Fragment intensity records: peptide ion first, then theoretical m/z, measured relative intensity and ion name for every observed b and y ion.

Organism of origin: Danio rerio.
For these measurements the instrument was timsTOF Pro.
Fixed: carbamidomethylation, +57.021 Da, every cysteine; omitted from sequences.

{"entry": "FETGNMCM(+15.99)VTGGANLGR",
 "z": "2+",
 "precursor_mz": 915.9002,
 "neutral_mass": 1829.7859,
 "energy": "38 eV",
 "mzs": [232.140,277.118,345.224,378.166,435.187,459.267,530.305,549.230,587.326,644.347,680.271,745.395,840.302,844.464,987.337,991.499,1086.405,1151.530,1187.453],
 "intensities": [86,428,561,571,238,599,447,276,695,609,609,999,190,447,95,438,95,285,371],
 "ann": ["y2","b2","y3","b3","b4","y4","y5","b5","y6","y7","b6","y8","b7","y9","b8","y10","b9","y11","b10"]}

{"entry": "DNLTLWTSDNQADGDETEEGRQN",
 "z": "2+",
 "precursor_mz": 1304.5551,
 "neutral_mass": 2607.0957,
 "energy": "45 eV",
 "mzs": [230.077,343.161,417.220,444.209,474.242,557.293,603.284,732.327,743.372,833.375,844.420,931.452,962.417,1046.479,1077.444,1134.466,1249.493,1288.580,1320.530],
 "intensities": [588,485,176,646,999,896,867,323,558,338,661,397,235,309,309,176,191,999,162],
 "ann": ["b2","b3","y3","b4","y4","b5","y5","y6","b6","y7","b7","b8","y8","b9","y9","y10","y11","b11","y12"]}

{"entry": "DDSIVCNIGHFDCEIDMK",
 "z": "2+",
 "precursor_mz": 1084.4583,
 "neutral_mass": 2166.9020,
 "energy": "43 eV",
 "mzs": [278.153,318.093,393.180,431.177,506.264,530.246,635.307,690.276,795.338,804.319,910.365,917.403,1057.433,1251.513,1258.552],
 "intensities": [178,678,500,678,392,660,767,357,482,767,446,999,161,892,464],
 "ann": ["y2","b3","y3","b4","y4","b5","y5","b6","y6","b7","y7","b8","y8","y10","b11"]}

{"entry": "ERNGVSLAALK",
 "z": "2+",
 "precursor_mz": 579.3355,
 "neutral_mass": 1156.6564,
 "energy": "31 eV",
 "mzs": [260.197,286.151,331.234,400.194,402.271,457.215,515.355,556.284,602.387,643.316,701.456,756.400,758.477,827.437,872.520,898.474,1011.558,1028.621],
 "intensities": [705,70,999,233,388,182,42,219,341,495,229,369,42,691,182,803,271,93],
 "ann": ["y2","b2","y3","b3","y4","b4","y5","b5","y6","b6","y7","b7","y8","b8","y9","b9","b10","y10"]}

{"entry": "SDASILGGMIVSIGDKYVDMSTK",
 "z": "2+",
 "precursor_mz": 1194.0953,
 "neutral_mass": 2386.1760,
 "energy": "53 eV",
 "mzs": [203.066,248.160,274.103,335.193,361.135,466.233,474.219,581.260,587.304,644.325,680.328,701.346,832.387,843.392,945.471,971.487,1044.539,1086.514,1131.571,1143.535,1244.656,1256.619,1301.677,1343.651],
 "intensities": [677,500,266,289,100,766,999,932,211,522,389,511,222,355,333,644,322,100,144,433,211,289,211,222],
 "ann": ["b2","y2","b3","y3","b4","y4","b5","y5","b6","b7","y6","b8","b9","y7","b10","y8","b11","y9","b12","y10","b13","y11","b14","y12"]}

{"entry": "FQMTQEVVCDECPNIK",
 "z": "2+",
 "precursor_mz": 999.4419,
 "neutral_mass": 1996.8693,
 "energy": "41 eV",
 "mzs": [260.197,276.134,374.240,407.175,471.293,508.222,631.323,636.281,760.366,765.324,864.392,875.393,963.460,1035.423,1123.491,1134.492,1233.560,1238.518,1362.603,1367.561,1527.591],
 "intensities": [471,448,390,861,643,999,276,666,517,678,368,218,103,792,276,459,425,253,103,264,103],
 "ann": ["y2","b2","y3","b3","y4","b4","y5","b5","y6","b6","b7","y7","b8","y8","b9","y9","y10","b10","y11","b11","b12"]}

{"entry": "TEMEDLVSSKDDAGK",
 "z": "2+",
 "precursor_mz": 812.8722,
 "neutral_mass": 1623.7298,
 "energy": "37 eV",
 "mzs": [204.134,231.098,275.171,362.138,390.198,491.181,505.225,606.208,633.320,719.292,720.352,807.384,818.360,905.392,906.453,1019.537,1134.564,1235.546,1263.606,1350.573],
 "intensities": [365,634,400,426,278,261,460,999,391,356,356,547,174,408,261,96,182,96,400,391],
 "ann": ["y2","b2","y3","b3","y4","b4","y5","b5","y6","b6","y7","y8","b7","b8","y9","y10","y11","b11","y12","b12"]}

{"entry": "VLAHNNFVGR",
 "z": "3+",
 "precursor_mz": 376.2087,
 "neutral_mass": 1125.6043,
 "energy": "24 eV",
 "mzs": [232.140,331.209,421.256,422.215,457.733,478.277,514.275,592.320,706.363,843.422,914.459],
 "intensities": [293,608,75,931,406,293,338,999,917,150,83],
 "ann": ["y2","y3","b4","y7++","y8++","y4","y9++","y5","y6","y7","y8"]}

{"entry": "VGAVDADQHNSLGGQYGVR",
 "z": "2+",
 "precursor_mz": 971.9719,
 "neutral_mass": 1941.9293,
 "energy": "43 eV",
 "mzs": [274.187,327.203,331.209,442.230,494.272,622.331,628.294,679.352,736.374,756.352,849.458,893.411,936.490,1050.533,1187.592,1315.650],
 "intensities": [731,731,999,716,462,775,939,447,686,850,447,164,149,179,611,179],
 "ann": ["y2","b4","y3","b5","y4","y5","b7","y6","y7","b8","y8","b9","y9","y10","y11","y12"]}

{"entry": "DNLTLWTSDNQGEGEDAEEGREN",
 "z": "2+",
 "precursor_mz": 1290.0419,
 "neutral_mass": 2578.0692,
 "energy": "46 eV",
 "mzs": [343.161,418.204,444.209,475.226,557.293,604.269,733.311,743.372,804.348,844.420,919.375,931.452,1046.479,1048.418,1105.439,1234.482,1288.580,1291.503,1419.562,1474.645,1533.605,1648.632,1660.708],
 "intensities": [847,341,443,822,607,506,619,506,961,999,582,303,278,645,417,291,316,544,114,126,126,266,114],
 "ann": ["b3","y3","b4","y4","b5","y5","y6","b6","y7","b7","y8","b8","b9","y9","y10","y11","b11","y12","y13","b13","y14","y15","b15"]}

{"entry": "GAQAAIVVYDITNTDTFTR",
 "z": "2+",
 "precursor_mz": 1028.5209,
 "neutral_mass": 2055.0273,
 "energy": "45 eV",
 "mzs": [257.124,276.167,328.162,399.199,423.235,512.283,524.283,611.351,639.310,710.420,740.357,854.400,873.483,955.448,988.510,1068.532,1101.594,1183.559,1346.622,1445.691,1544.759],
 "intensities": [61,21,131,999,68,184,146,320,102,375,157,121,163,231,23,95,49,99,106,74,21],
 "ann": ["b3","y2","b4","b5","y3","b6","y4","b7","y5","b8","y6","y7","b9","y8","b10","y9","b11","y10","y11","y12","y13"]}

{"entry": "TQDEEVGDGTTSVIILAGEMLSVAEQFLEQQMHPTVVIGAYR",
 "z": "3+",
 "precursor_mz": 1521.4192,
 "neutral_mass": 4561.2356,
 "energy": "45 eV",
 "mzs": [345.140,409.219,466.241,474.183,556.814,579.325,603.226,678.393,686.364,702.294,750.393,759.316,814.914,874.342,931.364,975.562,1032.412,1109.060,1112.621,1133.459,1202.110,1324.172,1417.204,1432.644],
 "intensities": [156,999,130,428,285,298,661,532,298,661,363,182,558,311,285,117,493,285,246,428,623,415,506,402],
 "ann": ["b3","y3","y4","b4","y10++","y5","b5","y6","y12++","b6","y13++","b7","y14++","b8","b9","y9","b10","y19++","y10","b11","y21++","y23++","y25++","b14"]}

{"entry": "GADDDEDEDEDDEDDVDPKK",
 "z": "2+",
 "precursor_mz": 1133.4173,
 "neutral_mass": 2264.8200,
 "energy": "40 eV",
 "mzs": [372.261,474.147,487.287,586.356,603.189,701.383,718.216,945.452,1091.328,1304.549],
 "intensities": [890,478,999,543,543,521,782,673,391,413],
 "ann": ["y3","b5","y4","y5","b6","y6","b7","y8","b10","y11"]}